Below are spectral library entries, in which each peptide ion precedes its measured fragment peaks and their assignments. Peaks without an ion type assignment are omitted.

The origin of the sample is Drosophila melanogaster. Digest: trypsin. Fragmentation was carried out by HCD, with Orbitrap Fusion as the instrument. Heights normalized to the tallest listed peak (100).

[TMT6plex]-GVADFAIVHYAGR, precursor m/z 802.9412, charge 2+
[110.071:87] imm. H, [175.119:27] y1
[230.170:47] tag ion, [232.140:11] y2
[237.134:11] int. VH, [273.134:10] int. HY-CO
[287.191:37] b1, [301.129:23] int. HY
[303.177:12] y3, [358.265:29] a2
[386.260:25] b2, [400.197:10] int. VHY
[457.297:16] b3, [466.240:20] y4
[570.324:15] b9++, [572.323:71] b4
[586.273:15] y5-NH3, [603.300:21] y5
[702.366:14] y6, [719.392:36] b5
[762.433:11] a6, [790.429:100] b6
[815.451:10] y7, [875.518:9] a7
[886.488:13] y8, [903.513:71] b7
[1002.581:62] b8, [1033.557:87] y9
[1148.583:20] y10, [1219.622:34] y11
Confidence: secure, 99%

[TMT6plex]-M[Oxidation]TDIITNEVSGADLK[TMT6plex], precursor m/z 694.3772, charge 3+
[145.061:8] int. SG, [198.087:7] int. TN-H2O
[216.097:40] int. TN, [226.082:15] int. NE-H2O
[230.170:39] tag ion, [244.092:22] int. NE
[331.124:7] int. SGAD, [345.140:16] int. TNE
[376.275:61] y1, [489.359:71] y2
[529.281:47] b3-CH4SO, [593.279:67] b3
[604.386:34] y3, [642.365:33] b4-CH4SO
[675.423:15] y4, [678.369:6] a4
[706.363:100] b4, [732.444:34] y5
[755.449:28] b5-CH4SO, [819.475:49] y6
[856.498:8] b6-CH4SO, [902.484:14] b6-H2O
[918.543:11] y7, [920.495:14] b6
[970.540:8] b7-CH4SO, [1099.582:11] b8-CH4SO
Confidence: secure, 99%